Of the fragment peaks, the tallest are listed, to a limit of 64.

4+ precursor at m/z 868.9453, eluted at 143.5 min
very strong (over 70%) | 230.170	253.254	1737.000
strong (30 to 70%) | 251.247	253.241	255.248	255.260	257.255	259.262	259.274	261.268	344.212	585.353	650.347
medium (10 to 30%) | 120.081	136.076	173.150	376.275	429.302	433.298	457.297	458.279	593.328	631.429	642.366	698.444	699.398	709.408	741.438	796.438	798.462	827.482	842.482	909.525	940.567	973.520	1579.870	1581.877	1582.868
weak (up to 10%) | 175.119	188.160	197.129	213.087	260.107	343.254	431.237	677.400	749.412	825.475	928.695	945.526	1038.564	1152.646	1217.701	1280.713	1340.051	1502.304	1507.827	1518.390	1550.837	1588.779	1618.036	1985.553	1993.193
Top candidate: (tmt)-IDPSVTMMQVEEK(tmt)PDVTYSDVGGC(cam)K(tmt)
Estimated confidence: highly likely
Modified residues: a TMT 6/10/11-plex tag on the N-terminus, a TMT 6/10/11-plex tag on K13, carbamidomethylation on C24 and a TMT 6/10/11-plex tag on K25; Formula: C141[13C]12H249N32[15N]3O49S3; Error: -0.7 ppm; Explained intensity: 22%; From protein: 26S proteasome regulatory subunit 7 (MGAL_10B022921, A0A8B6D816); Residues: 159-183; Stretches of unproven order: P3-S4, M8-D20, G23-C24
Ion assignments: 136.08 = Imm-Y | 230.17 = tag ion | 343.25 = b1 | 376.28 = y1 | 458.28 = b2 | 593.33 = y3 | 642.37 = b4 | 650.35 = y4 | 741.44 = b5 | 749.41 = y5 | 842.48 = b6 | 945.53 = a7 | 973.52 = b7

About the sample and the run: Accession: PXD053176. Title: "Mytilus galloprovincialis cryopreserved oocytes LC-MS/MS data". The material is from Mytilus galloprovincialis. Sample conditions: material: oocytes; multiplexed conditions: seawater control, DMSO 1.5 M, ethylene glycol 1.5 M, each cryoprotectant with flash freezing or monitored slow freezing; fraction: 5. Peptides were produced with trypsin as the protease. Instrument | LTQ Orbitrap Elite.